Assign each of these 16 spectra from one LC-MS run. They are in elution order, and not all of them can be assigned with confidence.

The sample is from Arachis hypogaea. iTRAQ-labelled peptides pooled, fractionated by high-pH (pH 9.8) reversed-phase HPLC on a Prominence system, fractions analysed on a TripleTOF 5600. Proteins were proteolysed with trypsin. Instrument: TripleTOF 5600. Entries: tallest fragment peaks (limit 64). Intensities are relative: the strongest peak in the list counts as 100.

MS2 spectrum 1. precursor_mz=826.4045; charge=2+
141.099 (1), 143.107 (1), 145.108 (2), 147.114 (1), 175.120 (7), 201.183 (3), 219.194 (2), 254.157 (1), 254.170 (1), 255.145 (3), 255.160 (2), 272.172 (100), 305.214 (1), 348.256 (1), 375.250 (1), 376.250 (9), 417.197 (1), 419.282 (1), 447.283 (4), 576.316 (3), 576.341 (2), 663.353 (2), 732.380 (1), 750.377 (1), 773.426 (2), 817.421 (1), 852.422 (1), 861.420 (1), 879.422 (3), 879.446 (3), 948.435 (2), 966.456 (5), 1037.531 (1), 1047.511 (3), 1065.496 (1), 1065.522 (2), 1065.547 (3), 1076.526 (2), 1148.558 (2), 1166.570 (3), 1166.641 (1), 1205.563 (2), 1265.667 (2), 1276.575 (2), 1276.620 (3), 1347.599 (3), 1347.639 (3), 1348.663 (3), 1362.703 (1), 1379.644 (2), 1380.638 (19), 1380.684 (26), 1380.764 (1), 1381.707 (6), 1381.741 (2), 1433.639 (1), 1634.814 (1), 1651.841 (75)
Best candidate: [iTRAQ8plex]-AAESSESVTVDPR
Est. probability: 0.99
Elemental formula: C61[13C]7H114N19[15N]O27 | Calculated monoisotopic mass: 1650.8367 Da | Measured neutral mass: 1650.794 Da
Fragment ions: 175.120 -> y1; 255.145 -> y2-NH3; 272.172 -> y2; 305.214 -> whole tag; 348.256 -> a1; 376.250 -> b1; 417.197 -> internal ESVT; 447.283 -> b2; 576.341 -> b3; 663.353 -> b4; 732.380 -> b5-H2O; 773.426 -> y7; 817.421 -> parent-H2O 2+; 861.420 -> b6-H2O; 879.446 -> b6; 966.456 -> b7; 1047.511 -> b8-H2O; 1065.547 -> b8; 1076.526 -> y10; 1148.558 -> b9-H2O; 1166.570 -> b9; 1205.563 -> y11; 1265.667 -> b10; 1276.620 -> y12; 1380.684 -> b11; 1651.841 -> parent

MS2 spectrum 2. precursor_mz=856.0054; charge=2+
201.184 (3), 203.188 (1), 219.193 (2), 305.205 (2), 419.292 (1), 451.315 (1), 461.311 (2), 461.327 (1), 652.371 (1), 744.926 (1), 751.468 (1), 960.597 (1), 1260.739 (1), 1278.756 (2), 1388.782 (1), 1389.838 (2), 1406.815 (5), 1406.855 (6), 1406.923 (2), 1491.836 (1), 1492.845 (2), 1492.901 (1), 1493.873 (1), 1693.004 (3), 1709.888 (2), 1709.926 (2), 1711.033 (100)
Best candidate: [iTRAQ8plex]-RPFAAIVGGSK[iTRAQ8plex]
Est. probability: 0.90
Elemental formula: C64[13C]14H131N21[15N]2O19 | Calculated monoisotopic mass: 1710.0402 Da | Measured neutral mass: 1709.996 Da
Fragment ions: 451.315 -> y1; 461.311 -> b1; 751.468 -> y5; 960.597 -> b6; 1260.739 -> b10

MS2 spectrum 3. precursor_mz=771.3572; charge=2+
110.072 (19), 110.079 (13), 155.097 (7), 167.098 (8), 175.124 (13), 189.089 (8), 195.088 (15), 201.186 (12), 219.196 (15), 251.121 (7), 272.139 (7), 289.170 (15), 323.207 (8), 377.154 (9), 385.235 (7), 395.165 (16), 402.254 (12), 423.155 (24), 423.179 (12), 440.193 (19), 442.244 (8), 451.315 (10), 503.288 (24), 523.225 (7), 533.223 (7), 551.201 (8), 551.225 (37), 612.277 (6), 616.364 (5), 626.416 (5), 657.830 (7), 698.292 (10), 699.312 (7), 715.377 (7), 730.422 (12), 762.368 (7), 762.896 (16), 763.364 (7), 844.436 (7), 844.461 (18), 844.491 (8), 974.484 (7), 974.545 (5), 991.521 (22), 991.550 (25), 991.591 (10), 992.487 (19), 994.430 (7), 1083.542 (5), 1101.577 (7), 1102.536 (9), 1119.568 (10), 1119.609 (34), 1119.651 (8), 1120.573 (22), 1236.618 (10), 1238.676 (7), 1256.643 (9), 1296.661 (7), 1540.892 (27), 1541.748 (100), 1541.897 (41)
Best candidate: [Acetyl]-ADGHQFNNITLGGR
Est. probability: 0.90
Elemental formula: C65H100N22O22 | Calculated monoisotopic mass: 1540.7383 Da | From protein: FACT complex subunit SSRP1 (Ahy_B10g105445, A0A444X808) | Measured neutral mass: 1540.700 Da
Fragment ions: 110.072 -> imm(H); 272.139 -> y3-NH3; 395.165 -> a4; 423.155 -> b4; 503.288 -> y5; 523.225 -> a5; 551.225 -> b5; 698.292 -> b6; 730.422 -> y7; 762.368 -> parent-H2O 2+; 844.461 -> y8; 991.521 -> y9; 1101.577 -> y10-H2O; 1119.609 -> y10; 1256.643 -> y11; 1296.661 -> y12-NH3; 1541.748 -> parent

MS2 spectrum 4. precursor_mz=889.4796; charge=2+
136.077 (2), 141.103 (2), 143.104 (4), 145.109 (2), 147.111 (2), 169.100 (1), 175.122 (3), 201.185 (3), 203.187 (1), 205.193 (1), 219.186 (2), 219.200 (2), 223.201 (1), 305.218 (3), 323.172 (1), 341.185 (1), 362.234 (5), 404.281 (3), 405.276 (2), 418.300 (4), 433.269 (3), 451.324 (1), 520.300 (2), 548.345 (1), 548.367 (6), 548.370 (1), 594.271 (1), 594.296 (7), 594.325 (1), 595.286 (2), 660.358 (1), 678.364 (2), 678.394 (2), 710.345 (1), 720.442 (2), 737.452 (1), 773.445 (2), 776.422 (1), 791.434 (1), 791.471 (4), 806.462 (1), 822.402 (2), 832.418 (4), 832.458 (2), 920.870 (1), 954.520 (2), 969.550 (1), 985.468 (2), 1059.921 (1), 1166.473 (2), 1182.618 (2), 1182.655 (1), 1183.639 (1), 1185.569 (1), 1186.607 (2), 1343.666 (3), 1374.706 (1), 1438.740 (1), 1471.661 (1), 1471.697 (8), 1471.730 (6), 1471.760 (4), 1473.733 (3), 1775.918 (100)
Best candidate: [iTRAQ8plex]-VYGISYPDQK[iTRAQ8plex]
Est. probability: 0.90
Elemental formula: C68[13C]14H128N18[15N]2O23 | Calculated monoisotopic mass: 1776.9872 Da | Measured neutral mass: 1776.945 Da
Fragment ions: 136.077 -> imm(Y); 404.281 -> b1; 451.324 -> y1; 737.452 -> b4; 773.445 -> y4-H2O; 791.471 -> y4; 806.462 -> b5-H2O; 954.520 -> y5; 969.550 -> b6-H2O; 1374.706 -> y9

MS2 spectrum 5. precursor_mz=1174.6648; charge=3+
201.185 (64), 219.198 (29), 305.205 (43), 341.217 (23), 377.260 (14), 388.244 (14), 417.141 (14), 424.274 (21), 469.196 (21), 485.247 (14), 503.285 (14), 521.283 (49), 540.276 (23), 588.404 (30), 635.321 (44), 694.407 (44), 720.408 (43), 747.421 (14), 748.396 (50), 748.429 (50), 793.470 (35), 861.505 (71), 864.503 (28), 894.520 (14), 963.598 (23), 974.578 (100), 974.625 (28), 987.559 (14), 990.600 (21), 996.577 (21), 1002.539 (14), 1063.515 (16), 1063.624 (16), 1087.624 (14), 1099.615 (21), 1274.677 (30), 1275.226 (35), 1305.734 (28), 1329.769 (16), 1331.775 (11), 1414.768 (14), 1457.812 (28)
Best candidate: [iTRAQ8plex]-TDGGILLPSTAQTK[iTRAQ8plex]PQGGEVVAVGEGK[iTRAQ8plex]
Est. probability: 0.90
Elemental formula: C133[13C]21H261N40[15N]3O49 | Calculated monoisotopic mass: 3520.9869 Da | Measured neutral mass: 3520.973 Da
Fragment ions: 341.217 -> internal GGIL; 503.285 -> b2-H2O; 521.283 -> b2; 635.321 -> b4; 694.407 -> y4; 748.429 -> b5; 793.470 -> y5; 861.505 -> b6; 864.503 -> y6; 974.578 -> b7; 987.559 -> b14-H2O 2+; 996.577 -> b14 2+; 1087.624 -> y16-H2O 2+; 1305.734 -> y11; 1329.769 -> b21 2+

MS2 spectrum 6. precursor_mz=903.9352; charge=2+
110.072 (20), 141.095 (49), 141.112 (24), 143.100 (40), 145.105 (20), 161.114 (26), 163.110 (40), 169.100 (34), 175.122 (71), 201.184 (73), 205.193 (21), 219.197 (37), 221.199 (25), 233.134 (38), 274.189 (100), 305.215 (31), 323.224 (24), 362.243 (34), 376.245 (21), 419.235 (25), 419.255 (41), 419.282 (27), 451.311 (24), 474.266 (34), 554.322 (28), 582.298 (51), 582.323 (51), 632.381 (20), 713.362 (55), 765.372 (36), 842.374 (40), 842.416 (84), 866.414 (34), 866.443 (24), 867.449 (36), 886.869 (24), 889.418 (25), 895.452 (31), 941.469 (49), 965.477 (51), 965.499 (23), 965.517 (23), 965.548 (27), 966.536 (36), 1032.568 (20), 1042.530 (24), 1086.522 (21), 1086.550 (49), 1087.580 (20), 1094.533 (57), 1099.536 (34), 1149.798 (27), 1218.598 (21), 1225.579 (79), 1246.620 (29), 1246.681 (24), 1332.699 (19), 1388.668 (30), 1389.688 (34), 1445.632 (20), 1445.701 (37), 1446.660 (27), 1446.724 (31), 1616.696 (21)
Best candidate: [iTRAQ8plex]-GGYMEVTGFSAEVR
Est. probability: 0.99
Elemental formula: C72[13C]7H123N20[15N]O25S | Calculated monoisotopic mass: 1805.8925 Da | Measured neutral mass: 1805.856 Da
Fragment ions: 175.122 -> y1; 274.189 -> y2; 305.215 -> whole tag; 419.255 -> b2; 474.266 -> y4; 554.322 -> a3; 582.323 -> b3; 713.362 -> b4; 842.416 -> b5; 866.443 -> y8; 895.452 -> parent-NH3 2+; 941.469 -> b6; 965.499 -> y9; 1042.530 -> b7; 1094.533 -> y10; 1099.536 -> b8; 1225.579 -> y11; 1246.620 -> b9; 1388.668 -> y12; 1445.701 -> y13

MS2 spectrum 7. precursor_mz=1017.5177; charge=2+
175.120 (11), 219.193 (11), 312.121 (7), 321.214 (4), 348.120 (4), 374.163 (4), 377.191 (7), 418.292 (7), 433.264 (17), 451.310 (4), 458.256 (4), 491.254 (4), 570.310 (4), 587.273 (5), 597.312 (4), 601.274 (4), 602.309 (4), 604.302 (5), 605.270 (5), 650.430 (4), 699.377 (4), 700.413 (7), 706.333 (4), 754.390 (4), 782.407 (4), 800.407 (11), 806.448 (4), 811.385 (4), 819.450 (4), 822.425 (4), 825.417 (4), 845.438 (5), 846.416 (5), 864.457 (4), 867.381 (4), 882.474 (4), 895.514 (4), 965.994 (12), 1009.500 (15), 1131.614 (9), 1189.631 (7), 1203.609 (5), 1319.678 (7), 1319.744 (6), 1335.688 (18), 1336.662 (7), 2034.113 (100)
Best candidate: [iTRAQ8plex]-QHETELFLQNLSDR
Est. probability: 0.90
Elemental formula: C81[13C]7H140N25[15N]O29 | Calculated monoisotopic mass: 2033.0485 Da | Measured neutral mass: 2033.021 Da
Fragment ions: 175.120 -> y1; 433.264 -> b1; 587.273 -> y5-NH3; 604.302 -> y5; 699.377 -> b3; 782.407 -> b4-H2O; 800.407 -> b4; 845.438 -> y7; 864.457 -> b12-NH3 2+; 1189.631 -> b7; 1335.688 -> y11

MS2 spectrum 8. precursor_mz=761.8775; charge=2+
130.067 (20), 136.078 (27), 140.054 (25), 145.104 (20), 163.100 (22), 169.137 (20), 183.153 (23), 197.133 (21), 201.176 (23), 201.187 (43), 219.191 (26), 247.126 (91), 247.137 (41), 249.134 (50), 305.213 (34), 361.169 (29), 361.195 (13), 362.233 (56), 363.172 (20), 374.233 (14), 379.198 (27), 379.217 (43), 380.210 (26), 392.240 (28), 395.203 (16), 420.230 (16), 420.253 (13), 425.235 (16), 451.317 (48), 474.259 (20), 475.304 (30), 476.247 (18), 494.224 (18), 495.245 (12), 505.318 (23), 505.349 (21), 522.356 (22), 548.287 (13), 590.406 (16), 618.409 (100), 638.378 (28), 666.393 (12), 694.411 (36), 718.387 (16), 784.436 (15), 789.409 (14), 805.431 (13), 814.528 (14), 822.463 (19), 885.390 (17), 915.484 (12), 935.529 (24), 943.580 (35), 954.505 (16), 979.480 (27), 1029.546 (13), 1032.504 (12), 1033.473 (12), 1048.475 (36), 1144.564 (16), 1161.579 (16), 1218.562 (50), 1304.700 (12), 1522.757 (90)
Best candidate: [iTRAQ8plex]-GLYIYDDGFR
Est. probability: 0.90
Elemental formula: C64[13C]7H103N16[15N]O20 | Calculated monoisotopic mass: 1521.7770 Da | Measured neutral mass: 1521.740 Da
Fragment ions: 136.078 -> imm(Y); 305.213 -> whole tag; 361.195 -> y3-H2O; 362.233 -> b1; 638.378 -> b3; 1029.546 -> b6; 1048.475 -> y8; 1144.564 -> b7; 1161.579 -> y9

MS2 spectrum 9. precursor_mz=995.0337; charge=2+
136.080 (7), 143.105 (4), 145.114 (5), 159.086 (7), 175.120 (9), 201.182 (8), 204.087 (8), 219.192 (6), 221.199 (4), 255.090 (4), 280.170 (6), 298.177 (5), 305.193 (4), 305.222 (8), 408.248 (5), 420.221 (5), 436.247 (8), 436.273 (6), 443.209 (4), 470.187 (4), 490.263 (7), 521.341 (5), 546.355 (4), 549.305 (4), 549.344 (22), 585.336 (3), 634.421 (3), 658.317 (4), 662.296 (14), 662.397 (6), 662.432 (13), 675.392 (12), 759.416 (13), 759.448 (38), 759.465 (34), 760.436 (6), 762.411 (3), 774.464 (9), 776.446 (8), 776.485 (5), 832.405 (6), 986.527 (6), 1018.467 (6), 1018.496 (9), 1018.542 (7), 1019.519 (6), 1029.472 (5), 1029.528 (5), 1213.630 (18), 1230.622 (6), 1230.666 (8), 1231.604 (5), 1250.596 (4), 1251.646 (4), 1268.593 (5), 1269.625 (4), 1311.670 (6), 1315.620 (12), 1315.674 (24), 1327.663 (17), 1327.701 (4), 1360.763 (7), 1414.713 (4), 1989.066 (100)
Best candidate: [iTRAQ8plex]-MLINPNAGDPFALGVR
Est. probability: 0.90
Elemental formula: C82[13C]7H145N24[15N]O24S | Calculated monoisotopic mass: 1988.0820 Da | Measured neutral mass: 1988.053 Da
Fragment ions: 175.120 -> y1; 436.247 -> b1; 521.341 -> a2; 549.344 -> b2; 585.336 -> internal PFALGV; 634.421 -> a3; 662.397 -> y6; 662.432 -> b3; 759.448 -> y7; 986.527 -> parent-NH3 2+; 1213.630 -> y12; 1230.666 -> b9; 1327.663 -> y13; 1327.701 -> b10

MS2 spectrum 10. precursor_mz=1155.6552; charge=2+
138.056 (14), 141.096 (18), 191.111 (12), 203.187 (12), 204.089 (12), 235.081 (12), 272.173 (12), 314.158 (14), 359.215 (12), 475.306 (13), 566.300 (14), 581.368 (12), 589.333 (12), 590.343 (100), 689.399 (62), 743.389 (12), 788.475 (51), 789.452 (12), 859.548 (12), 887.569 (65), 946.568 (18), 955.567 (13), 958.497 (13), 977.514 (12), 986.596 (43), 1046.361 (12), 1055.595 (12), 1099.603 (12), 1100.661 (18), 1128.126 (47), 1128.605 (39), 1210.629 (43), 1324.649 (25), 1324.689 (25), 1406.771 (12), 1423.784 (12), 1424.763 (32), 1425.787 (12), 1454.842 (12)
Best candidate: [iTRAQ8plex]-GLDVVVVNPGTVMGPVISPR
Est. probability: 0.90
Elemental formula: C96[13C]7H176N27[15N]O29S | Calculated monoisotopic mass: 2309.3084 Da | From protein: NAD-dependent epimerase/dehydratase domain-containing protein (Ahy_B07g087064, A0A444YB57) | Measured neutral mass: 2309.296 Da
Fragment ions: 272.173 -> y2; 590.343 -> b3; 788.475 -> b5; 1100.661 -> b8; 1324.689 -> y13; 1406.771 -> y14-NH3; 1423.784 -> y14; 1454.842 -> b12

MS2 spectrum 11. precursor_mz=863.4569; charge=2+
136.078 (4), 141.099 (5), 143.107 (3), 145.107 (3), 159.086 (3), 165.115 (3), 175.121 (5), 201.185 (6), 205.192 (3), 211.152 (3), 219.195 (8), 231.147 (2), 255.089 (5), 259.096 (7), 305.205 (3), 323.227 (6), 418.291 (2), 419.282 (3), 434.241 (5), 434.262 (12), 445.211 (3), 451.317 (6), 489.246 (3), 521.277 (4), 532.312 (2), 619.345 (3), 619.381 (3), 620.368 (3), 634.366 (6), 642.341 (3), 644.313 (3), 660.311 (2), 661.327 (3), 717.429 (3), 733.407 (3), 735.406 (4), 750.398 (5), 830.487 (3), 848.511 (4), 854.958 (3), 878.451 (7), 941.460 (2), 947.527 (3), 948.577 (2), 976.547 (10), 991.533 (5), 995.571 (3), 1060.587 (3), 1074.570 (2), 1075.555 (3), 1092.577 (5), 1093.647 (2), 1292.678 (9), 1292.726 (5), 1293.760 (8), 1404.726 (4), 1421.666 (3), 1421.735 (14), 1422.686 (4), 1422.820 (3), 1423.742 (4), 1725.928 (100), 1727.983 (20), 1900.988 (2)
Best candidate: [iTRAQ8plex]-ESLTIQMPSFLR
Est. probability: 0.99
Elemental formula: C70[13C]7H128N19[15N]O22S | Calculated monoisotopic mass: 1724.9438 Da | Measured neutral mass: 1724.899 Da
Fragment ions: 175.121 -> y1; 434.262 -> b1; 521.277 -> b2; 619.345 -> y5; 634.366 -> b3; 735.406 -> b4; 750.398 -> y6; 830.487 -> b5-H2O; 848.511 -> b5; 854.958 -> parent-NH3 2+; 878.451 -> y7; 976.547 -> b6; 991.533 -> y8; 1074.570 -> y9-H2O; 1075.555 -> y9-NH3; 1092.577 -> y9; 1292.726 -> y11; 1421.735 -> b10-NH3

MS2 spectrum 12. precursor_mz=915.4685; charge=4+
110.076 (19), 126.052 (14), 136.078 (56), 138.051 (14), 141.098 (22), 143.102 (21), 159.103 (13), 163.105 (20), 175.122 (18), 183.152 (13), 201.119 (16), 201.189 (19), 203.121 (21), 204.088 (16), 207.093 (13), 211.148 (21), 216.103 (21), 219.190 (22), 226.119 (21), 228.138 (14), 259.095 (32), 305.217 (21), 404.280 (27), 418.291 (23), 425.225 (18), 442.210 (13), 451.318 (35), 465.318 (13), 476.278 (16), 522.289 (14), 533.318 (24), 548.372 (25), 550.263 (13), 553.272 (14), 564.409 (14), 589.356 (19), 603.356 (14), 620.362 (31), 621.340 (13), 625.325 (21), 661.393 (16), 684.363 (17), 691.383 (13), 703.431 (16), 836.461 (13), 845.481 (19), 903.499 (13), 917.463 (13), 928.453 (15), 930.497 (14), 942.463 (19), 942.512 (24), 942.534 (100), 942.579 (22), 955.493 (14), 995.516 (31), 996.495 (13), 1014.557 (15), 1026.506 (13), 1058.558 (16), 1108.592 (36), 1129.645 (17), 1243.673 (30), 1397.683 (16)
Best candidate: [iTRAQ8plex]-VEFSNNLQILDLSHNQIYGNIPQQLTTVR
Est. probability: 0.90
Elemental formula: C155[13C]7H260N45[15N]O50 | Calculated monoisotopic mass: 3657.9422 Da | From protein: Leucine-rich repeat-containing N-terminal plant-type domain-containing protein (Ahy_A03g010481, A0A445DME8) | Measured neutral mass: 3657.845 Da
Fragment ions: 136.078 -> imm(Y); 175.122 -> y1; 404.280 -> b1; 476.278 -> y4; 533.318 -> b2; 589.356 -> y5; 845.481 -> y7; 942.534 -> y8; 995.516 -> b6; 1108.592 -> b7

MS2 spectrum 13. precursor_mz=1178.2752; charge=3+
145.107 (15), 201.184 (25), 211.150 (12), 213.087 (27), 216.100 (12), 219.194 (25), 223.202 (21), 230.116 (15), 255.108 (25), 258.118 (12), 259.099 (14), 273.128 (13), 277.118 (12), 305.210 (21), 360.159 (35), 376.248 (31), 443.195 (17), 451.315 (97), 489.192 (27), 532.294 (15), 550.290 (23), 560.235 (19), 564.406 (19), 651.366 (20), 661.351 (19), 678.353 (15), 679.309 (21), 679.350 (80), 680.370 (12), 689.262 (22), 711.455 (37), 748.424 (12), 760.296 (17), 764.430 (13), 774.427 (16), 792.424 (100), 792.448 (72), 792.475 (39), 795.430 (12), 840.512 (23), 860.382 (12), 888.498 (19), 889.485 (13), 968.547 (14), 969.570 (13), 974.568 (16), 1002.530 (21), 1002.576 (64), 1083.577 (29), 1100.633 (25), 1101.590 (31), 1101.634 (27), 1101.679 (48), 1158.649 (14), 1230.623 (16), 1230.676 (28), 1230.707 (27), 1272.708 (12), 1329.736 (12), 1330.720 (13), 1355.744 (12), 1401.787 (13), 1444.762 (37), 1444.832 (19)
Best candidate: [iTRAQ8plex]-ASSELPLVGNTAPDFEAEAVFDQEFIK[iTRAQ8plex]
Est. probability: 0.99
Elemental formula: C146[13C]14H246N36[15N]2O51 | Calculated monoisotopic mass: 3531.8235 Da | Measured neutral mass: 3531.804 Da
Fragment ions: 213.087 -> internal PD; 277.118 -> internal FE; 305.210 -> whole tag; 376.248 -> b1; 451.315 -> y1; 532.294 -> b3-H2O; 560.235 -> internal PDFEA; 564.406 -> y2; 661.351 -> b4-H2O; 679.350 -> b4; 774.427 -> b5-H2O; 792.424 -> y11-NH3 2+; 792.448 -> b5; 840.512 -> y4; 889.485 -> b6; 1002.576 -> b7; 1083.577 -> y6; 1101.634 -> b8; 1158.649 -> b9; 1230.676 -> y7; 1272.708 -> b10; 1329.736 -> y8; 1355.744 -> b11-H2O

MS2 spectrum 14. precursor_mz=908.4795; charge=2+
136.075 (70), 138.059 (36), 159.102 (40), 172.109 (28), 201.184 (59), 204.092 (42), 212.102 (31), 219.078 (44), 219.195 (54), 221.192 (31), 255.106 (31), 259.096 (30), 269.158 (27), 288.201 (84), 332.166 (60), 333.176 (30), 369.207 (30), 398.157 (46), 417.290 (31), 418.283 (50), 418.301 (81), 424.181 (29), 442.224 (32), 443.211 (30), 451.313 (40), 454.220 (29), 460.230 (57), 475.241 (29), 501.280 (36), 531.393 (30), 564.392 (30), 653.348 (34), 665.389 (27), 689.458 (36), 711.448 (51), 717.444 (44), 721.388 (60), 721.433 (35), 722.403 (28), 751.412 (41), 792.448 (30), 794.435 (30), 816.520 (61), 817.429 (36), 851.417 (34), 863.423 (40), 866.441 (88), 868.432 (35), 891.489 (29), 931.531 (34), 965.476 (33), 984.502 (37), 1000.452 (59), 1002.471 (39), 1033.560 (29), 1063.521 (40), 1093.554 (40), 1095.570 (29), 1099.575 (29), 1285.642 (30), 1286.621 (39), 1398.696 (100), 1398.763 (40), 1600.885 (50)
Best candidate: [iTRAQ8plex]-ILWVPVVDDWNR
Est. probability: 0.90
Elemental formula: C79[13C]7H130N21[15N]O21 | Calculated monoisotopic mass: 1814.9986 Da | From protein: Protein SIEVE ELEMENT OCCLUSION B (Ahy_A02g005455, A0A445E770) | Measured neutral mass: 1814.944 Da
Fragment ions: 418.301 -> b1; 443.211 -> y7-H2O 2+; 475.241 -> y3; 689.458 -> a3; 816.520 -> b4; 1099.575 -> y9; 1285.642 -> y10; 1398.696 -> y11

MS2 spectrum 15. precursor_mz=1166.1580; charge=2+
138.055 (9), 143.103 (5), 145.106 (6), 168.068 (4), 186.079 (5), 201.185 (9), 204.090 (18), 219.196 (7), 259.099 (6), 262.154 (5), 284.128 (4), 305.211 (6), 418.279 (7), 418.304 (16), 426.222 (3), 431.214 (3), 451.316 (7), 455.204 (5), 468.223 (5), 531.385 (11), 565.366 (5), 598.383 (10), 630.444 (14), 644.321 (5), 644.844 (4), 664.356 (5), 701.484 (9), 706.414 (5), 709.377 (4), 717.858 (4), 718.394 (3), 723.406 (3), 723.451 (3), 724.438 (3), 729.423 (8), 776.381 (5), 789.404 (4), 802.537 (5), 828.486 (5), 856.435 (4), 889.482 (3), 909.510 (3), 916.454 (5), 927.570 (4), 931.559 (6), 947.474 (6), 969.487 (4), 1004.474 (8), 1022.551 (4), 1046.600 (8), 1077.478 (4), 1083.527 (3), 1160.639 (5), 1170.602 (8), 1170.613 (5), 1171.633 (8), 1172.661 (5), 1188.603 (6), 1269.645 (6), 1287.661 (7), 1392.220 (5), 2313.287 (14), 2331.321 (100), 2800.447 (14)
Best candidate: [iTRAQ8plex]-LLVATEDNPFVVMFK[iTRAQ8plex]
Est. probability: 0.99
Elemental formula: C95[13C]14H175N23[15N]2O28S | Calculated monoisotopic mass: 2330.3169 Da | Measured neutral mass: 2330.301 Da
Fragment ions: 305.211 -> whole tag; 418.304 -> b1; 451.316 -> y1; 531.385 -> b2; 598.383 -> y2; 630.444 -> b3; 701.484 -> b4; 729.423 -> y3; 802.537 -> b5; 828.486 -> y4; 927.570 -> y5; 931.559 -> b6; 1046.600 -> b7; 1160.639 -> b8; 2331.321 -> parent

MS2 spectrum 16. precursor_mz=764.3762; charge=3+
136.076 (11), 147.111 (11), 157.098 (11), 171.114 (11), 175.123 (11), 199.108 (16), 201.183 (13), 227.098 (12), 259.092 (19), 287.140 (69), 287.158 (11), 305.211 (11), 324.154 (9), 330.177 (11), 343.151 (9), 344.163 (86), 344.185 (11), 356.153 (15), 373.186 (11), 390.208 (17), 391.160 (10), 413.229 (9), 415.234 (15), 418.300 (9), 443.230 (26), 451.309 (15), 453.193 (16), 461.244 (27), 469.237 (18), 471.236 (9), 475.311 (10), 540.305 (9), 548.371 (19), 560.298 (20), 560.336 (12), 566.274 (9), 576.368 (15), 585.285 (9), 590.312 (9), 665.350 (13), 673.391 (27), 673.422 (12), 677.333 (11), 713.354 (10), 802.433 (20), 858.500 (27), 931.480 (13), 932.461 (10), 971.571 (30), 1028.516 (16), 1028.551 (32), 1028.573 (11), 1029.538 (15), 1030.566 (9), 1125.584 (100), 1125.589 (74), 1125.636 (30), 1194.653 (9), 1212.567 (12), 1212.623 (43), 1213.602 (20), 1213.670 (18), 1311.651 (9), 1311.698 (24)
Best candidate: [Acetyl]-M[Oxidation]LGVFSSSIVSPPEELVAAGSR
Est. probability: 0.80
Runners-up: [Acetyl]-MLGVFSSSIVSP[Oxidation]PEELVAAGSR (confidence 0.10)
Too few site-determining ions to place the modification firmly.
Measured neutral mass: 2290.107 Da
Fragment ions (first sequence): 324.154 -> internal PPE; 373.186 -> y4-NH3; 390.208 -> y4; 443.230 -> y5-H2O; 453.193 -> internal PPEE; 461.244 -> y5; 665.350 -> internal PPEELV; 673.391 -> y7; 802.433 -> y8; 931.480 -> y9; 1028.551 -> y10; 1125.589 -> y11; 1212.623 -> y12; 1311.698 -> y13